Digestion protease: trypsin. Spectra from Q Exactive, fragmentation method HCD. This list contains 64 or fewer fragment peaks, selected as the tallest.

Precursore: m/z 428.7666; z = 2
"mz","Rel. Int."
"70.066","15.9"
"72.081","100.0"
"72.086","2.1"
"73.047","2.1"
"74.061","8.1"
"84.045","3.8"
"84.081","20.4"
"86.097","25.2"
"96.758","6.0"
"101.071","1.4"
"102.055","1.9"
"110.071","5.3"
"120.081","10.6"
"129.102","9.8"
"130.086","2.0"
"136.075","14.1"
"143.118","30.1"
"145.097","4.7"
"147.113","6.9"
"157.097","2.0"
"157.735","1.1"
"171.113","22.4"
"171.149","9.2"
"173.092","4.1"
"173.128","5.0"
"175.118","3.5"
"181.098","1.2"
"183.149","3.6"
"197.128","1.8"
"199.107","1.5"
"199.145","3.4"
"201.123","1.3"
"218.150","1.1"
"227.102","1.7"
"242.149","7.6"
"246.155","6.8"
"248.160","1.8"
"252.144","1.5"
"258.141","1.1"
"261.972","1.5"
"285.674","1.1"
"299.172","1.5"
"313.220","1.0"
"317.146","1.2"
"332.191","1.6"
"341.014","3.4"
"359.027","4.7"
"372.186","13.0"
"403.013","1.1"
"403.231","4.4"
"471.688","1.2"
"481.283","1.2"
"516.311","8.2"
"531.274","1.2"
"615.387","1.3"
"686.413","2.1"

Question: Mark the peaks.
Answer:
147.113 → y1
218.150 → y2
332.191 → y3
403.231 → y4
516.311 → y5
615.387 → y6
686.413 → y7
171.113 → b2
242.149 → b3
129.102 → y1-H2O
130.086 → y1-NH3
201.123 → y2-NH3
143.118 → a2
299.172 → int. LAN
72.081 → imm V
84.081 → imm K-NH3
86.097 → imm L/I

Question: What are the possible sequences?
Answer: VAAVLANAK (confidence 99%)

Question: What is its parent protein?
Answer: RRM domain-containing protein (TRIADDRAFT_64128, B3S3J8, Trichoplax adhaerens), residues 470 to 478.